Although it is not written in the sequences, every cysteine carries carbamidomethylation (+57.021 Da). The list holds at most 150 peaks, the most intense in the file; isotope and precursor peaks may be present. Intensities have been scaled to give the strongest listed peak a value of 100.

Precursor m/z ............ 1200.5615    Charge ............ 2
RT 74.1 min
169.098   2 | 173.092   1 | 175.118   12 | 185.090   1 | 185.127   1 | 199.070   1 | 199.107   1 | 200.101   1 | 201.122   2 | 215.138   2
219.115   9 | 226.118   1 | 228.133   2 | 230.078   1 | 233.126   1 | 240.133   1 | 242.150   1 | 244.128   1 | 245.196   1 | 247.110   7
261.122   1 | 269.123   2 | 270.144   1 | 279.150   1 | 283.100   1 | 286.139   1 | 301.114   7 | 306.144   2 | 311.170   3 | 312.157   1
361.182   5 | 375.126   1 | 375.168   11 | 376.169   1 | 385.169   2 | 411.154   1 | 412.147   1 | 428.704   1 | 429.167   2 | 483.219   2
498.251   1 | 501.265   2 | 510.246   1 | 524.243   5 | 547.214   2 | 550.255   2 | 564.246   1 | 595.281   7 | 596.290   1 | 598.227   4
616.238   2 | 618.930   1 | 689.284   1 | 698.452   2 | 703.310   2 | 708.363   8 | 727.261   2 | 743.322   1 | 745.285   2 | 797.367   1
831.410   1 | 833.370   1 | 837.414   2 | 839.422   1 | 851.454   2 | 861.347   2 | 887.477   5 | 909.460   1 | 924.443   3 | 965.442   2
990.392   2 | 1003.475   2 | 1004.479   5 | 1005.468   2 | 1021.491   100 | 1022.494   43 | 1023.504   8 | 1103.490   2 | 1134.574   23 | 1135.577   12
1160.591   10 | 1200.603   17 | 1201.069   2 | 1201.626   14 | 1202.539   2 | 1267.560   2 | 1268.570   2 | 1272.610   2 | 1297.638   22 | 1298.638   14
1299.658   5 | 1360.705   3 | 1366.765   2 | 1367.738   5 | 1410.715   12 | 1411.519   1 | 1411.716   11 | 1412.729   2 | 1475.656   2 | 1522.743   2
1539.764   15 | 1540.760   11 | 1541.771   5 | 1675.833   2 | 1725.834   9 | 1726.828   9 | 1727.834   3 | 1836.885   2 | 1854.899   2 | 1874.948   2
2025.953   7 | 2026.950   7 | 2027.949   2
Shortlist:
1. M(+15.99)VQGDQWELYIPSELAYGER [confident]
Mass error: -0.8 ppm | Intensity explained: 74% | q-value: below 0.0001 | Taxon: Phaeodactylum tricornutum | Residues the ladder does not order: M1-V2, G4-D5, G18-E19
Interpreted peaks: y9 1021.491 | y9 isotope 1022.494 | y10 1134.574 | y11 1297.638 | y13 1539.764 | y11 isotope 1298.638 | y12 1410.715 | y1 175.118 | y10 isotope 1135.577 | b3 375.168 | y13 isotope 1540.760 | y12 isotope 1411.716 | y14 1725.834 | y14 isotope 1726.828 | a2 219.115 | y9 2nd isotope 1023.504 | y6 708.363 | b2 247.110 | QGD internal 301.114 | y17 isotope 2026.950 | y17 2025.953 | y5 595.281 | y13 2nd isotope 1541.771 | y4 524.243 | y3 361.182 | y9-NH3 1004.479 | b3-CH4SO 311.170 | y14 2nd isotope 1727.834 | y8 924.443 | b8 990.392 | b10-CH4SO 1202.539 | y17 2nd isotope 2027.949 | y12 2nd isotope 1412.729 | b9 1103.490 | y15-NH3 1836.885 | b5 547.214 | y13-NH3 1522.743 | b7 861.347 | y9-H2O 1003.475 | VQ internal 228.133 | y7 837.414 | b5-CH4SO 483.219 | y5 isotope 596.290 | PSELA internal 498.251 | b3 isotope 376.169 | PS internal 185.090 | LA internal 185.127

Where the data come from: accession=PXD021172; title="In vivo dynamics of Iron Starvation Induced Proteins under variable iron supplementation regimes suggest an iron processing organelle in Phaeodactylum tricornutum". Species of origin: Phaeodactylum tricornutum. Sample details: material: cells. Proteolysis: trypsin. Spectrometer: Q Exactive Plus.